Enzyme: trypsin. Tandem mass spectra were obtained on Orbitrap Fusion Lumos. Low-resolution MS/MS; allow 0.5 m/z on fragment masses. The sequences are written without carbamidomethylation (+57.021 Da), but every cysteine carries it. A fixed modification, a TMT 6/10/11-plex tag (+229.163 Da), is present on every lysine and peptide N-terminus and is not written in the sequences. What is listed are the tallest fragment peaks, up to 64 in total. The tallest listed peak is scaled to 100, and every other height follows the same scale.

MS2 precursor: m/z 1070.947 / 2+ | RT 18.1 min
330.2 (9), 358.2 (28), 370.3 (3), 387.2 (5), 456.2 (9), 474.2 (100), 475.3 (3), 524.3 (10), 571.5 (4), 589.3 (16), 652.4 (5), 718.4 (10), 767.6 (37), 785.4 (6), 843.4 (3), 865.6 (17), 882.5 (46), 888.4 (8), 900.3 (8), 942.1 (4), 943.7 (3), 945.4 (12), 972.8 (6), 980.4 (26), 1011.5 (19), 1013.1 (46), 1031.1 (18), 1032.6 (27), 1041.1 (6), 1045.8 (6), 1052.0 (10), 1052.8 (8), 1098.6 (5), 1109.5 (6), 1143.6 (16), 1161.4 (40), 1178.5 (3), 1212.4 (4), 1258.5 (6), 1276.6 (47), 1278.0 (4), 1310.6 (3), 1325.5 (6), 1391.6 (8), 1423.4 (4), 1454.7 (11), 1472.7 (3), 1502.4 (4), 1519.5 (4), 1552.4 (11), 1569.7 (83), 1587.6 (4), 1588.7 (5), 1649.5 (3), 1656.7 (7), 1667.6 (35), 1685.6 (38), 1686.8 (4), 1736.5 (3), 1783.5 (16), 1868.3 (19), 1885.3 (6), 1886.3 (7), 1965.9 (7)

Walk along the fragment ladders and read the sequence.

The precursor, m/z 1070.947 with charge state 2+, has neutral mass 2139.879 Da.

The y series is read from the C-terminus and starts from water plus a proton (19.018):
y? 387.2: +368.2 = a gap that this step does not resolve
y? 474.2: +87.0 = S
y? 589.3: +115.1 = D
y? 718.4: +129.1 = E
y? 888.4: +170.0 = possibly A + V, or G + L/I (order not shown)
y? 945.4: +57.0 = G
y? 1032.6: +87.2 = S
y? 1161.4: +128.8 = E
y? 1276.6: +115.2 = D
y? 1391.6: +115.0 = D
y? 1519.5: +127.9 = Q
y? 1783.5: +264.0 = possibly T + Y (order not shown)
How far from the last y ion to MH+? 357.4 = possibly Q, or A + G, after taking off the terminal +229.16 (order not shown)

Starting from a proton (1.007), the b series reads from the N-terminus:
b? 358.2: +357.2 = possibly Q, or A + G, after taking off the terminal +229.16 (order not shown)
b? 865.6: +507.4 = a gap that this step does not resolve
b? 980.4: +114.8 = D
b? 1109.5: +129.1 = E
b? 1310.6: +201.1 = possibly N + S (order not shown)
b? 1423.4: +112.8 = L/I
b? 1552.4: +129.0 = E
b? 1667.6: +115.2 = D

Joining the ladders at b 1310.6 and y 888.4: 57.1 = G

What the steps support is [357.2 Da][264.0 Da]QDDESGGLEDS[368.2 Da]; they leave the rest open. I and L are not distinguished.

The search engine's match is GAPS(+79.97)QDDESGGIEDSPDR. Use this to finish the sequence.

Gap 357.2 -> (+229.16)-GA (357.222)
Gap 264.0 -> PS(+79.97) (264.051)
Gap 368.2 -> PDR (368.181)
Calculated mass 2139.880 Da; observed 2139.879 Da.

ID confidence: confident, 99%
Fragment assignments: 387.2 [y3], 474.2 [y4], 589.3 [y5], 718.4 [y6], 888.4 [y8], 945.4 [y9], 1032.6 [y10], 1161.4 [y11], 1276.6 [y12], 1391.6 [y13], 1519.5 [y14], 1783.5 [y16], 358.2 [b2], 865.6 [b6], 980.4 [b7], 1109.5 [b8], 1310.6 [b11], 1423.4 [b12], 1552.4 [b13], 1667.6 [b14], 370.3 [y3-NH3], 456.2 [y4-H2O], 1143.6 [y11-H2O], 1258.5 [y12-H2O], 1588.7 [y15-H3PO4], 1685.6 [y16-H3PO4], 843.4 [y16-H3PO4++], 524.3 [b4-H3PO4], 652.4 [b5-H3PO4], 767.6 [b6-H3PO4], 882.5 [b7-H3PO4], 1011.5 [b8-H3PO4], 1098.6 [b9-H3PO4], 1178.5 [b9-H2O], 1212.4 [b11-H3PO4], 1325.5 [b12-H3PO4], 1454.7 [b13-H3PO4], 1569.7 [b14-H3PO4], 1649.5 [b14-H2O], 1656.7 [b15-H3PO4], 1736.5 [b15-H2O], 330.2 [a2], 475.3 [y4 13C]